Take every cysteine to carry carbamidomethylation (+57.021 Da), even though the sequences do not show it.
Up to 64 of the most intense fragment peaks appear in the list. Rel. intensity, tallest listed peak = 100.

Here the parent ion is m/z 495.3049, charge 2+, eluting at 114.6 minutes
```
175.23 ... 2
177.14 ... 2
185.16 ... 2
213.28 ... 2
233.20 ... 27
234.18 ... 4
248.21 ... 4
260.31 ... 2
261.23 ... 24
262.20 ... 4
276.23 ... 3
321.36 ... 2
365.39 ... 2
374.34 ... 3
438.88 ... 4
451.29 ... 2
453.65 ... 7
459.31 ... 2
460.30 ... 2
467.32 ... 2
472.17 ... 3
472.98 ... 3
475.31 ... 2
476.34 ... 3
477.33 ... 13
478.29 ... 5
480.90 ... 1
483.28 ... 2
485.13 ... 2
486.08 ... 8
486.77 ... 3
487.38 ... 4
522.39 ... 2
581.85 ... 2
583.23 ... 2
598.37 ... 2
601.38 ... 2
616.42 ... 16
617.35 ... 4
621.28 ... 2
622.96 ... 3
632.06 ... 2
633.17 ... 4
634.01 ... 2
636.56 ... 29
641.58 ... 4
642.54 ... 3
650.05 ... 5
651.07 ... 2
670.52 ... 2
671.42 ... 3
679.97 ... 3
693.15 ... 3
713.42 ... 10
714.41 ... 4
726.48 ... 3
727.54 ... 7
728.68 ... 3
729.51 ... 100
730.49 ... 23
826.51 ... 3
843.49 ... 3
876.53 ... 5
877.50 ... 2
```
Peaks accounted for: 260.31 = y2 +IK; 487.38 = y4 +NI; 616.42 = y5 +E; 729.51 = y6 +L; 876.53 = y7 +F; 438.88 = y7++; 261.23 = b2 +LF; 374.34 = b3 +L; 617.35 = b5 +EN; 730.49 = b6 +I; 843.49 = b7 +I; 713.42 = b6-NH3; 826.51 = b7-NH3; 233.20 = a2; 714.41 = b6-NH3 isotope; 877.50 = y7 isotope
Top hit: LFLENIIK (confidence 50%); else LFIENLIK (confidence 50%)
I/L variants: identical fragment masses.
Neutral mass: 988.595 Da

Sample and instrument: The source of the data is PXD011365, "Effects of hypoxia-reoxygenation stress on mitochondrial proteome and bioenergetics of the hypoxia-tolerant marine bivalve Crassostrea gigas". Species of origin: Magallana gigas. Sample details: material: gill mitochondria; extract: phosphoprotein-enriched mitochondrial proteins. Digestion protease: trypsin. The experiment used CID for fragmentation. MS2 resolution: low (0.5 m/z tolerance).